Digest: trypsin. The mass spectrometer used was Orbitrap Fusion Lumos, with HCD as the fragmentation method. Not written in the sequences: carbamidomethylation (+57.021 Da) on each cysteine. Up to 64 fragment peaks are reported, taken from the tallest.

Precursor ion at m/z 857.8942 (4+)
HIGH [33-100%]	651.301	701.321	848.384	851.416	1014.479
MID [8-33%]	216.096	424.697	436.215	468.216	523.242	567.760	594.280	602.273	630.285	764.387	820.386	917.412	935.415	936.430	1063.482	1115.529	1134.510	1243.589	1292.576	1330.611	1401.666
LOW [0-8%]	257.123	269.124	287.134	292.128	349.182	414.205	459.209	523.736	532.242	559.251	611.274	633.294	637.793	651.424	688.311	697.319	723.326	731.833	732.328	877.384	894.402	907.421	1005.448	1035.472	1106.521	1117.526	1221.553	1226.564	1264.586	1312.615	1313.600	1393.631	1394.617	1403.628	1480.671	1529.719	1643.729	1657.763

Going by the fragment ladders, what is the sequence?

A precursor at m/z 857.8942 with charge 4+ means a neutral mass of 3427.548 Da.

From the C-terminus, the y series, with water plus one proton (19.018) as its origin:
y 349.182: +330.164 = a gap, left open
y 436.215: +87.033 = S
y 523.242: +87.027 = S
y 594.280: +71.038 = A
y 651.301: +57.021 = G
y 764.387: +113.086 = L/I
y 851.416: +87.029 = S
y 1014.479: +163.063 = Y
y 1115.529: +101.050 = T
y 1243.589: +128.060 = Q
y 1330.611: +87.022 = S
y 1401.666: +71.055 = A
y 1529.719: +128.053 = Q
y 1657.763: +128.044 = Q
Delta mass, final y ion to intact peptide (MH+): 1770.79 = a gap, left open

b ions, from the N-terminus, starting at a proton (1.007):
b 414.205: +413.198 = a gap, left open
b 630.285: +216.080 = possibly D + T, or E + S (order not shown)
b 701.321: +71.036 = A
b 848.384: +147.063 = F
b 935.415: +87.031 = S
b 1063.482: +128.067 = Q
b 1134.510: +71.028 = A
b 1221.553: +87.043 = S
b 1292.576: +71.023 = A
b 1393.631: +101.055 = T
b 1480.671: +87.040 = S
b 1643.729: +163.058 = Y

Joining the ladders at b 1643.729 and y 1657.763: 128.07 = Q

Sequence with mass gaps: (413.198 Da)(216.080 Da)AFSQASATSYQQQASQTYSLGASS(330.164 Da). L = Leu or Ile.

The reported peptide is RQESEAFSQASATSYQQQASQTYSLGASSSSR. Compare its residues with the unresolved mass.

The gap of 413.198 is RQE, calculated 413.202.
The gap of 216.080 is SE, calculated 216.075.
The gap of 330.164 is SSR, calculated 330.165.
Calculated mass 3427.551 Da; observed 3427.548 Da.

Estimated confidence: very high, 99%
Explained peaks: 216.10 (internal SQ), 257.12 (internal QQ), 269.12 (internal SQA-H2O), 287.13 (internal SQA), 292.13 (internal YQ), 349.18 (y3), 414.21 (b3), 424.70 (b7^2), 436.22 (y4), 459.21 (b8-H2O^2), 468.22 (b8^2), 523.24 (y5), 523.74 (b9-NH3^2), 532.24 (b9^2), 559.25 (b10-NH3^2), 567.76 (b10^2), 594.28 (y6), 602.27 (b11-H2O^2), 611.27 (b11^2), 630.29 (b5), 633.29 (y7-H2O), 637.79 (b12-H2O^2), 651.30 (y7), 688.31 (b13-H2O^2), 697.32 (b13^2), 701.32 (b6), 731.83 (b14-H2O^2), 732.33 (b14-NH3^2), 764.39 (y8), 820.39 (y16-H2O^2), 848.38 (b7), 851.42 (y9), 877.38 (b16-H2O^2), 907.42 (a8), 917.41 (b8-H2O), 935.42 (b8), 1005.45 (b18-H2O^2), 1014.48 (y10), 1063.48 (b9), 1106.52 (a10), 1115.53 (y11), 1134.51 (b10), 1221.55 (b11), 1226.56 (y12-NH3), 1243.59 (y12), 1264.59 (a12), 1292.58 (b12), 1312.62 (y13-H2O), 1313.60 (y13-NH3), 1330.61 (y13), 1393.63 (b13), 1401.67 (y14), 1480.67 (b14), 1529.72 (y15), 1643.73 (b15), 1657.76 (y16)